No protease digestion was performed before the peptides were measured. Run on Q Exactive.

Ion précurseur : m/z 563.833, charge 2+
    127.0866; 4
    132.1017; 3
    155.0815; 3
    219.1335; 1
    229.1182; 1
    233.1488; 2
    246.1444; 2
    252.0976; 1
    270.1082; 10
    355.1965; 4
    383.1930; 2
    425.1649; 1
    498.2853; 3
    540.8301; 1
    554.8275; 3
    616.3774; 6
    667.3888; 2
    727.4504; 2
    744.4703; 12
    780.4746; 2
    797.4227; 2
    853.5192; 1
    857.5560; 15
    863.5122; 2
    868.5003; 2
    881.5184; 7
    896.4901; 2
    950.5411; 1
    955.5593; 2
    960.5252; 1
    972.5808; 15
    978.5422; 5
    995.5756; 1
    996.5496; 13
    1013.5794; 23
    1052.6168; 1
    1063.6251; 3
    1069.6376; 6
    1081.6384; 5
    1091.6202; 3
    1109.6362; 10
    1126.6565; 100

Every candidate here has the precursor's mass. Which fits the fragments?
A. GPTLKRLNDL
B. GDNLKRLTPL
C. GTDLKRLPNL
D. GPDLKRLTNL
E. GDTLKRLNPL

The answer is GPDLKRLTNL, option D. How many b and y ions match? 6 for A, 4 for B, 6 for C, 14 for D and 4 for E.

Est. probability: 0.99
Peak identities: 127.0866 a2 | 132.1017 y1 | 155.0815 b2 | 229.1182 y2-NH3 | 246.1444 y2 | 252.0976 b3-H2O | 270.1082 b3 | 355.1965 a4 | 383.1930 b4 | 498.2853 b9^2+ | 554.8275 precursor-H2O^2+ | 616.3774 y5 | 667.3888 b6 | 727.4504 y6-NH3 | 744.4703 y6 | 780.4746 b7 | 853.5192 a8 | 857.5560 y7 | 863.5122 b8-H2O | 881.5184 b8 | 955.5593 y8-NH3 | 972.5808 y8 | 978.5422 b9-NH3 | 1052.6168 y9-NH3 | 1069.6376 y9 | 1126.6565 precursor